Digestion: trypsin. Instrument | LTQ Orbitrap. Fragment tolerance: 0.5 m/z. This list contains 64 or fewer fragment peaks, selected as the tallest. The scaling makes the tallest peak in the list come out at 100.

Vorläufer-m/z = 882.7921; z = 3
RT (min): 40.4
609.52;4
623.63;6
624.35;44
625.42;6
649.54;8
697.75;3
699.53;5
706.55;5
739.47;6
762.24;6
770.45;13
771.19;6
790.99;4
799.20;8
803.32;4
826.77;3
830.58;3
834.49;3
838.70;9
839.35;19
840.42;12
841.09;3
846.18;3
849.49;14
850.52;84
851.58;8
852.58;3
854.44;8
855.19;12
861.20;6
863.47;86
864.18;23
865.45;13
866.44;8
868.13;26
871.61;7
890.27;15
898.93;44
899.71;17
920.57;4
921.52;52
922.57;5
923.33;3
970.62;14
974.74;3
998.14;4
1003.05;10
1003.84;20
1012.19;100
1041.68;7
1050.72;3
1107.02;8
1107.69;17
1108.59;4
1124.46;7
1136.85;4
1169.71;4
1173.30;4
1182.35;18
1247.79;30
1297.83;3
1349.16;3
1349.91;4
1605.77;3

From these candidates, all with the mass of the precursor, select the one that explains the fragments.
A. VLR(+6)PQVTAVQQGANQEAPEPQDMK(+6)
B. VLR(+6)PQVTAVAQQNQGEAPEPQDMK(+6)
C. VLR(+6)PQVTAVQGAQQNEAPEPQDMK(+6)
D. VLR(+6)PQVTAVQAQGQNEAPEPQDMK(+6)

VLR(+6)PQVTAVAQQNQGEAPEPQDMK(+6), option B. Count of matched b and y ions: 17 for A, 28 for B, 17 for C and 22 for D.

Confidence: confident
What each peak is: 624.35 (y5), 625.42 (y5 13C), 649.54 (b12++), 699.53 (b6), 706.55 (b13++), 739.47 (y13++), 770.45 (b14++), 799.20 (b15++), 839.35 (y15++), 850.52 (y7), 851.58 (y7 13C), 863.47 (b16++), 871.61 (b8), 890.27 (b17-H2O++), 898.93 (b17++), 921.52 (y8), 922.57 (y8 13C), 970.62 (b9), 974.74 (y18++), 1003.05 (b19-H2O++), 1012.19 (b19++), 1041.68 (b10), 1107.69 (y10), 1108.59 (y10 13C), 1136.85 (y21++), 1169.71 (b11), 1182.35 (b22++), 1247.79 (b23++), 1297.83 (b12), 1605.77 (y14)